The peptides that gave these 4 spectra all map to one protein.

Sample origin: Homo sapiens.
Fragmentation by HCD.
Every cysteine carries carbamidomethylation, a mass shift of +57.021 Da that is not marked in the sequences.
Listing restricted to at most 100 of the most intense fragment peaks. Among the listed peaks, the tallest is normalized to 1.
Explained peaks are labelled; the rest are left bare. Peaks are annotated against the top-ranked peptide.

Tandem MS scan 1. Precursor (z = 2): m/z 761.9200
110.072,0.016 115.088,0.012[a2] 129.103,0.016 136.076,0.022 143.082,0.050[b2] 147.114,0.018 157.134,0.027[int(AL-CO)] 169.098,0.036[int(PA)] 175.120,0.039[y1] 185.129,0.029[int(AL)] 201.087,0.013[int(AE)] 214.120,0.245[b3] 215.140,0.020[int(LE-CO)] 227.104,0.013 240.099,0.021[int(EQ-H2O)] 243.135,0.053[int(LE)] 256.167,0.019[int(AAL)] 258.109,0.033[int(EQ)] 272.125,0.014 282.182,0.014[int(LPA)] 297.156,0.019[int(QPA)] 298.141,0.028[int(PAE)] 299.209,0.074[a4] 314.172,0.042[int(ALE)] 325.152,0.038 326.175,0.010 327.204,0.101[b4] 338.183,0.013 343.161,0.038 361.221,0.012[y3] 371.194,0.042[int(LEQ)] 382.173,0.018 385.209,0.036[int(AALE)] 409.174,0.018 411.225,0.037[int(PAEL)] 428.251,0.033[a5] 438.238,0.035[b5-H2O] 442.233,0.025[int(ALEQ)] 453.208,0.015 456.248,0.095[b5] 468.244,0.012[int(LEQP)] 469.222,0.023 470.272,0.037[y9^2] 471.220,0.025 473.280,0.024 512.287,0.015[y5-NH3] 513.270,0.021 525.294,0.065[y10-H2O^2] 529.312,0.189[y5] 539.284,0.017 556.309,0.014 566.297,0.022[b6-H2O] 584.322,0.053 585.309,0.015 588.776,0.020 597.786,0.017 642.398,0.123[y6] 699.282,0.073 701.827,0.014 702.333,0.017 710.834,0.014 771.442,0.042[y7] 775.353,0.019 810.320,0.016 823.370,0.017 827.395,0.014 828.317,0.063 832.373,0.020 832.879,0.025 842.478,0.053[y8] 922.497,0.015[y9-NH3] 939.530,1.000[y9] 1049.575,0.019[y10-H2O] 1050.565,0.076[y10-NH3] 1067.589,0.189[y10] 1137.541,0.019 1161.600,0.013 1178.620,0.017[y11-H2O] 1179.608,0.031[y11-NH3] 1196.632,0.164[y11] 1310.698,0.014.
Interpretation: AAALEQPAELPASVR
ID confidence: 0.99

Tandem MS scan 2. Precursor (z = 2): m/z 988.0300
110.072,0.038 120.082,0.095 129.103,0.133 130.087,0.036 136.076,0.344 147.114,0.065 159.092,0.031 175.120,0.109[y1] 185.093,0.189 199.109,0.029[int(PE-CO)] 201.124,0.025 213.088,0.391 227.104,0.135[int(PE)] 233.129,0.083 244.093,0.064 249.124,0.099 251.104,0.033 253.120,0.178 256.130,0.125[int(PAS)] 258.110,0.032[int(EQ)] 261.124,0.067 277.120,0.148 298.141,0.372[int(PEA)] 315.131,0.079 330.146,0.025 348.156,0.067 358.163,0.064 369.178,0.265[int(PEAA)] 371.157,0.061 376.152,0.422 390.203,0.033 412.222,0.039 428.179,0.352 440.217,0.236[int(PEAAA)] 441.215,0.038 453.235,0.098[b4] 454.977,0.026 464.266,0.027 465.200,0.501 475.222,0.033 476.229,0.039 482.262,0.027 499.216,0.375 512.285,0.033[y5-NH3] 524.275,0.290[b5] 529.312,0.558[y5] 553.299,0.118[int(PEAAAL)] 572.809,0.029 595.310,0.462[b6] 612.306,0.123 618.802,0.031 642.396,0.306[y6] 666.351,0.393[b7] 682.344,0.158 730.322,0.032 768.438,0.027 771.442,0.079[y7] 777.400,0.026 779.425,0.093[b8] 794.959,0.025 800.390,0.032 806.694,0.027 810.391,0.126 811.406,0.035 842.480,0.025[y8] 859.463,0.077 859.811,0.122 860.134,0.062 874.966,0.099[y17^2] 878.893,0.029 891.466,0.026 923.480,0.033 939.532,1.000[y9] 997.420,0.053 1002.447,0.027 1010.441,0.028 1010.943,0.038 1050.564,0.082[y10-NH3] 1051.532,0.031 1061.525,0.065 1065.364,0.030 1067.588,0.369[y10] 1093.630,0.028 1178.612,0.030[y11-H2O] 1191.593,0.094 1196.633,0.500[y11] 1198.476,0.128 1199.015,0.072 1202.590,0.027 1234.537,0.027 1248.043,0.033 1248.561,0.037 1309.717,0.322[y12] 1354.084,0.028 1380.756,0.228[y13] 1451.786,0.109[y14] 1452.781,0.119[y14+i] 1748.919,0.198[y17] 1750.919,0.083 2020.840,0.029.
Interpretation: [Acetyl]-ALPEAAALEQPAELPASVR
ID confidence: 0.99

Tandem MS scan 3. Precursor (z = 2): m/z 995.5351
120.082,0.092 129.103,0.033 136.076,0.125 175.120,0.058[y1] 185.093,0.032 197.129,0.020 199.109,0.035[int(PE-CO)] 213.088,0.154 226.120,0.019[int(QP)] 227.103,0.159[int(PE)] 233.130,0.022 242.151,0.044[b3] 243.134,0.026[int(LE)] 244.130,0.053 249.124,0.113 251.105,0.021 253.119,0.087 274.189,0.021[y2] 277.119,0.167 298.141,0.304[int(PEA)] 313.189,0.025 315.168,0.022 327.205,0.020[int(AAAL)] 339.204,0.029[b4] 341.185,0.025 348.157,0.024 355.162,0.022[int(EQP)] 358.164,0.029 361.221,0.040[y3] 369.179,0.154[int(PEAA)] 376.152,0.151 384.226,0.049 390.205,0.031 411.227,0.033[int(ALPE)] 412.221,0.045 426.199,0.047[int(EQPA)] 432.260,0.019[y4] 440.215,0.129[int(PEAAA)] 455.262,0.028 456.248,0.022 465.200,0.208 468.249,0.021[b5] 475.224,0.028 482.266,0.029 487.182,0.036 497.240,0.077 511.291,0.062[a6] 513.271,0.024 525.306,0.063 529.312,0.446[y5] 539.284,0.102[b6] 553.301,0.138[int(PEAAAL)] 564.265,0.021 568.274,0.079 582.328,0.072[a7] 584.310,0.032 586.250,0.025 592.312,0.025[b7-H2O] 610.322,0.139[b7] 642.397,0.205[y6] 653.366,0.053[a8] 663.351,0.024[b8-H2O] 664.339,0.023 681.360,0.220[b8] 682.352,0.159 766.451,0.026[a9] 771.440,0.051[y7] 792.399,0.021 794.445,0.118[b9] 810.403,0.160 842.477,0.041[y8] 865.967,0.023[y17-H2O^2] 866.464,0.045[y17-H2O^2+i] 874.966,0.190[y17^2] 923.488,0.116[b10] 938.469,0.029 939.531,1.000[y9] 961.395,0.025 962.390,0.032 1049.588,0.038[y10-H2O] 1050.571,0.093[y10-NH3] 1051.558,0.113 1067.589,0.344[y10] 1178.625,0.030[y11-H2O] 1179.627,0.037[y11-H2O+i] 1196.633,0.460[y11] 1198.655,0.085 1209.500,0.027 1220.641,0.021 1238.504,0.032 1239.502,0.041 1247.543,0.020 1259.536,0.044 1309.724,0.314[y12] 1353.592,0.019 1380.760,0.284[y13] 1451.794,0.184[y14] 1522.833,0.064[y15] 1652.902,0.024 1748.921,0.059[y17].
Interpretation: GALPEAAALEQPAELPASVR
ID confidence: 0.99

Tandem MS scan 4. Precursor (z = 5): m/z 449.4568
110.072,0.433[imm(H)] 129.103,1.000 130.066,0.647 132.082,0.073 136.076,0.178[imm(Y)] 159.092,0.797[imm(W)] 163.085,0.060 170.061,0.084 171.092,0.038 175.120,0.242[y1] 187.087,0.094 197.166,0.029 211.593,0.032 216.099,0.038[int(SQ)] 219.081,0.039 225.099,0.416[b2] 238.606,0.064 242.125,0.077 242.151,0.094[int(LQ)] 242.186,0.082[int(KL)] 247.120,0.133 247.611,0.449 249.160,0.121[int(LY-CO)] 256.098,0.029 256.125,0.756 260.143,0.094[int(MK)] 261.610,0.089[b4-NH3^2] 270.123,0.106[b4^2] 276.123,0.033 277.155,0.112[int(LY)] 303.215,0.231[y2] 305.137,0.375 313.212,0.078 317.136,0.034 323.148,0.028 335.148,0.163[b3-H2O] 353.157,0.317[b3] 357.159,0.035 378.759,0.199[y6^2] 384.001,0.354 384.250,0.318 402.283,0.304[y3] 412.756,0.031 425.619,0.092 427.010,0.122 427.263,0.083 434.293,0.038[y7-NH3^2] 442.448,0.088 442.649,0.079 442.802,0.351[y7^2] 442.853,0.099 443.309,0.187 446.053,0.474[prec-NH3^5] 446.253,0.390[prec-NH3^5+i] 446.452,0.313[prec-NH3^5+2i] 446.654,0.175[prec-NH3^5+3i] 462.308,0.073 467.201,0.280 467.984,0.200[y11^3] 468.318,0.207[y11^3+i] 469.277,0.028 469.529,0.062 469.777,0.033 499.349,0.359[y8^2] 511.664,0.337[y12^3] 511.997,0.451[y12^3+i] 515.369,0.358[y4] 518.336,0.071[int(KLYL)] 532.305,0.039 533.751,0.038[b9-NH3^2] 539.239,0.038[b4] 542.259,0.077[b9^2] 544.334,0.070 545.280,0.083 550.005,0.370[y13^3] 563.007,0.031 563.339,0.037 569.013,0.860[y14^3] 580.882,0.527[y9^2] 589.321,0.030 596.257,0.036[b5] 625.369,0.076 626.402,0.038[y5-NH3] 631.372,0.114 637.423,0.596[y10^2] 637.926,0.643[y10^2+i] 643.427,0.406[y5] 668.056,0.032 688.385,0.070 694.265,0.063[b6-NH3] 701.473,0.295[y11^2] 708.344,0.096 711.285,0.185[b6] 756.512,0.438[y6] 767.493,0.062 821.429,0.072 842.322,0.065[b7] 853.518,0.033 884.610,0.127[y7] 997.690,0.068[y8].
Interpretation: HSQWGDMKLYLKLQIVKR
ID confidence: 0.99

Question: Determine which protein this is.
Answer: DNA repair protein complementing XP-A cells (XPA, P23025).

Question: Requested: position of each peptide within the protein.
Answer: GALPEAAALEQPAELPASVR (6-25), ALPEAAALEQPAELPASVR (7-25), AAALEQPAELPASVR (11-25), HSQWGDMKLYLKLQIVKR (172-189).

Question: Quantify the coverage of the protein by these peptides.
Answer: 38 of its 273 residues (14%).